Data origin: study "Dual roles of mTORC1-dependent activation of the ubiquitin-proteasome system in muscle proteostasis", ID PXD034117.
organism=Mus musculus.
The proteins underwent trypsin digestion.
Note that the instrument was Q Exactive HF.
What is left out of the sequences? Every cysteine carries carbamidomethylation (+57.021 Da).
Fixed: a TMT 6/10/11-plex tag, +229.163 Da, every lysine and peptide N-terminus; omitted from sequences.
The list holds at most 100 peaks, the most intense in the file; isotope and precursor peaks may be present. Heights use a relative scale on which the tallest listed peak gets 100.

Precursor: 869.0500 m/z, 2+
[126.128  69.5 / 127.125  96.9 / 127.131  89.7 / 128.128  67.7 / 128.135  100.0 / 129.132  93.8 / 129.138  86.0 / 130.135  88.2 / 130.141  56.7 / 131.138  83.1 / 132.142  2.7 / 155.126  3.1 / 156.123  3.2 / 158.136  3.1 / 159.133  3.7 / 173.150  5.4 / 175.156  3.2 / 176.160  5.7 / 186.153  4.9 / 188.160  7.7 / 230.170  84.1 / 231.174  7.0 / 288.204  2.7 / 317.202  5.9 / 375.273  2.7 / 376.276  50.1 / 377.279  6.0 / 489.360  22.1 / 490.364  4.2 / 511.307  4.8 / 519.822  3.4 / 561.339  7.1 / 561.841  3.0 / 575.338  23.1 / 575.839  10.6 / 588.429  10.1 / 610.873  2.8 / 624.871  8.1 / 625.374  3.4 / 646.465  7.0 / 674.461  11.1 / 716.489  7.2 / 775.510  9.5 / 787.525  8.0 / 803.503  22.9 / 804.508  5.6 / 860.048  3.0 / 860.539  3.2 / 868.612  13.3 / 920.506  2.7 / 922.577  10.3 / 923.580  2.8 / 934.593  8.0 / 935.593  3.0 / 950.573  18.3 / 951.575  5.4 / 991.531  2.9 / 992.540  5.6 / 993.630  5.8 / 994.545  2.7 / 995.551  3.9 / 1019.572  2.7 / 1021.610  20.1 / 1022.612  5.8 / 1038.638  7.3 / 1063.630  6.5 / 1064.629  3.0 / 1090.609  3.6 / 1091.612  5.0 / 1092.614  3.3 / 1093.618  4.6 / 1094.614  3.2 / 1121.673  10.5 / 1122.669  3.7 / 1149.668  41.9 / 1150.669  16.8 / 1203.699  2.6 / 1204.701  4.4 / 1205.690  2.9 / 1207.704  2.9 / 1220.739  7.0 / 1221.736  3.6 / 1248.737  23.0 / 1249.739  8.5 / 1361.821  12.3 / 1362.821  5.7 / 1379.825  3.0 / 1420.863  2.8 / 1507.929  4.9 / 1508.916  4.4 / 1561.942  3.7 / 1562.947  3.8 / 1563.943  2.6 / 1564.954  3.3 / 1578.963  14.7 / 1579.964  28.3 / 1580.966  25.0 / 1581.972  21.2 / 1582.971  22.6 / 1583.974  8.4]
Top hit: SKEFAQVIK, 99%
Mods: only the fixed ones | Formula: C72[13C]12H140N15[15N]3O20 | Matched intensity: 83% | Bond coverage: 8 of 8 | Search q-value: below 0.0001 | Protein: Fumarate hydratase, mitochondrial (Fh, P97807) | Protein positions: 219-227 | Neutral mass: 1736.085 Da | Order taken from the database: none
Peak identities:
126.128 reporter
127.125 reporter
127.131 reporter
128.128 reporter
128.135 reporter
129.132 reporter
129.138 reporter
130.135 reporter
130.141 reporter
131.138 reporter
132.142 reporter M+1
230.170 whole tag
231.174 whole tag M+1
317.202 b1
376.276 y1
377.279 y1 M+1
489.360 y2
490.364 y2 M+1
511.307 b5^2
575.338 b6^2
575.839 b6^2 M+1
588.429 y3
624.871 b7^2
625.374 b7^2 M+1
646.465 a2
674.461 b2
716.489 y4
775.510 a3
787.525 y5
803.503 b3
804.508 b3 M+1
860.048 p-18^2
860.539 p-17^2
922.577 a4
923.580 a4 M+1
934.593 y6
935.593 y6 M+1
950.573 b4
951.575 b4 M+1
1021.610 b5
1022.612 b5 M+1
1063.630 y7
1064.629 y7 M+1
1121.673 a6
1122.669 a6 M+1
1149.668 b6
1150.669 b6 M+1
1220.739 a7
1221.736 a7 M+1
1248.737 b7
1249.739 b7 M+1
1361.821 b8
1362.821 b8 M+1